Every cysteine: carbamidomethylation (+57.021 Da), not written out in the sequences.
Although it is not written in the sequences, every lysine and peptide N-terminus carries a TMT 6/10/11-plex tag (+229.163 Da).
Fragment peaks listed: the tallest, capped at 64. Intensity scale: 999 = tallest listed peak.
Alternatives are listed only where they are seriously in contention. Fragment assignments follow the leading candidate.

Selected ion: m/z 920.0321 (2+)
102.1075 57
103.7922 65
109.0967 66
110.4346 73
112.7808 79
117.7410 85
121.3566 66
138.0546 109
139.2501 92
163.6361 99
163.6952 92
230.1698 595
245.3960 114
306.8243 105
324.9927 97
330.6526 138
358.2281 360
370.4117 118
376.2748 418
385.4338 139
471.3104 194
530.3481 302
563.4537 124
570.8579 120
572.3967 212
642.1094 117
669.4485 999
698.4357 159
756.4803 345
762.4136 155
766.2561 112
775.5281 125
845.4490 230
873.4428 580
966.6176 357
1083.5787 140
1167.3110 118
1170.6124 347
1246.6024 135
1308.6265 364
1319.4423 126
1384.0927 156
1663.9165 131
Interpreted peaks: 376.2748 -> y1 | 572.3967 -> y3 | 669.4485 -> y4 | 756.4803 -> y5 | 966.6176 -> y7 | 358.2281 -> b1 | 471.3104 -> b2 | 873.4428 -> b6 | 1083.5787 -> b8 | 1170.6124 -> b9 | 845.4490 -> a6 | 230.1698 -> whole tag
Peptide: QLGCGQPLSPPVK (confidence 0.99)
Formula: C76[13C]8H141N19[15N]2O22S
Mass error: +0.4 ppm
Bonds covered: 7 of 12
Protein match: SRCR domain-containing protein (PRSS12, A0ABI7X0T3)
Position in protein: 439-451
Observed mass: 1838.050 Da
Order not fixed by the main ion series: G3-Q6, P7-L8, P11-V12

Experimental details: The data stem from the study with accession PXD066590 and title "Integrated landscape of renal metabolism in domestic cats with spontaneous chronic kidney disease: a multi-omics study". The sample is from Felis catus. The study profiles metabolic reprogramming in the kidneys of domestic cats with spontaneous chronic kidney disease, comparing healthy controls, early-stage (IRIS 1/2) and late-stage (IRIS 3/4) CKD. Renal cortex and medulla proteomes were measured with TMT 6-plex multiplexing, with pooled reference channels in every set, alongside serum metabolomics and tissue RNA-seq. The sample: material: kidney cortex. Digestion of the proteins employed trypsin. The instrument used was Orbitrap Fusion Lumos.